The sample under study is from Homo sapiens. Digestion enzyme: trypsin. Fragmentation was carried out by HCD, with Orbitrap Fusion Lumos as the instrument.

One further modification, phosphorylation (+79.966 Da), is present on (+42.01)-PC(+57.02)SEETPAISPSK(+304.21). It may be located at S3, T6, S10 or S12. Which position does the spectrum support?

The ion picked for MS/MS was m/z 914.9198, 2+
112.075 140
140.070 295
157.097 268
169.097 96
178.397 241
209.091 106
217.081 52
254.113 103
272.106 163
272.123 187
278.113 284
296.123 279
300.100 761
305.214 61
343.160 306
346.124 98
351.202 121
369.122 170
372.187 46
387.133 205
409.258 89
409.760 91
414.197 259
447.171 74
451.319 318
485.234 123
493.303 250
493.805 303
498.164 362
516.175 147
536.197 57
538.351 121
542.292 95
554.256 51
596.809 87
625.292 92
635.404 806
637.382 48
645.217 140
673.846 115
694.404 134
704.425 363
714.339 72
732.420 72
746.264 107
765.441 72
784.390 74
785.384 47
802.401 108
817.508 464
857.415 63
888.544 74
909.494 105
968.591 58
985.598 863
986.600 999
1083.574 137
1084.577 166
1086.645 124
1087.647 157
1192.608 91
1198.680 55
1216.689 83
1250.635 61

S10 fits y2 at 538.351 and y3 at 635.404; the alternative, S12, fails to. Ion evidence (b6 at 746.264, y4 at 802.401 and y7 at 1083.574) fits S10, not T6. b3 at 387.133, b4 at 516.175 and b5 at 645.217 can be explained by S10 but not by S3. It sits on S10: (+42.01)-PC(+57.02)SEETPAIS(+79.97)PSK(+304.21).

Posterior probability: 0.99
Peak identities:
ion	m/z
y7-H3PO4 iso1	986.600
y7-H3PO4	985.598
y3	635.404
b2	300.100
y5-H3PO4	817.508
y4-H3PO4	704.425
b4-H2O	498.164
y1	451.319
y7-H3PO4^2+ iso1	493.805
b1	140.070
y7-H3PO4^2+	493.303
b3	387.133
b3-H2O	369.122
y7 iso1	1084.577
a2	272.106
y8-H3PO4 iso1	1087.647
b4	516.175
a1	112.075
b5	645.217
y7	1083.574
y8-H3PO4	1086.645
y2	538.351
y4	802.401
b6	746.264
internal-SEE	346.124
internal-PA	169.097
y7^2+	542.292
internal-SEET	447.171
y6-H3PO4	888.544
y4-H2O	784.390
cleaved tag	305.214
internal-SE	217.081